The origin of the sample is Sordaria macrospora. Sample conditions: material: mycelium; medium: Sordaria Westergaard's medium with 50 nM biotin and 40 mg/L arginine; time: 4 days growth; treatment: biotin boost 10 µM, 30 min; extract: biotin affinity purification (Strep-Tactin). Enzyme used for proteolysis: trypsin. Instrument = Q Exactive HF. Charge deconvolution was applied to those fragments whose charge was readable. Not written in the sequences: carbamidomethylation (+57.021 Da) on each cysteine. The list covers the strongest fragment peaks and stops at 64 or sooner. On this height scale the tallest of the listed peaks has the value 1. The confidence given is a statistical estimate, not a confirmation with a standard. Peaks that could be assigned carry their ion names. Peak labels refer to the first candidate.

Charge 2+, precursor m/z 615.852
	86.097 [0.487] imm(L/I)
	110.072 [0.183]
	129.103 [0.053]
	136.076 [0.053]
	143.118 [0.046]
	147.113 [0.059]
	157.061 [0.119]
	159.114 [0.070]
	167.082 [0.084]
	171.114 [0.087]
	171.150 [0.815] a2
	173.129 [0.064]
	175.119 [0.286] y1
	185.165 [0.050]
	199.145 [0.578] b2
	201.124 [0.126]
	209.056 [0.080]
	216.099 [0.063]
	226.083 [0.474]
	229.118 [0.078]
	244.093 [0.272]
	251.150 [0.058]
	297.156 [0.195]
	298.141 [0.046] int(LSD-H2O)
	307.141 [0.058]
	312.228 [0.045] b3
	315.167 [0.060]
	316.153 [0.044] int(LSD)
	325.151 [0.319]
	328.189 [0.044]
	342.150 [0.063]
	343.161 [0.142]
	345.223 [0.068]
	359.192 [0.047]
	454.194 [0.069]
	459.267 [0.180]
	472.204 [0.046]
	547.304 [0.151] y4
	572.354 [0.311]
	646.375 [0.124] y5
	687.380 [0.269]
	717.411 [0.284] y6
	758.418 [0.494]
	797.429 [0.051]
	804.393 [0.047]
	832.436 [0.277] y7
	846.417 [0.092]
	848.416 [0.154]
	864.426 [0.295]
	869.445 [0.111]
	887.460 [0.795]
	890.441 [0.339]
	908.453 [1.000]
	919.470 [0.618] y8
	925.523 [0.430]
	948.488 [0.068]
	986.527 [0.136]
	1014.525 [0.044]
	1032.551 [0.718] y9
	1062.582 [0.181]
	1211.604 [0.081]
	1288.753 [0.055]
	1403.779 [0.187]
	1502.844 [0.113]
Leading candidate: VVLSDAVCLVR
Estimated confidence: 0.99
PTMs: only the fixed ones; Elemental formula: C53H95N15O16S; Explained intensity: 34%; Bond coverage: 7 of 10; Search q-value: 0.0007; Source protein: Linoleate diol synthase (SMACR_09193, A0A8S9A3N1); Species: Sordaria macrospora; Residues the ladder does not order: C8-V10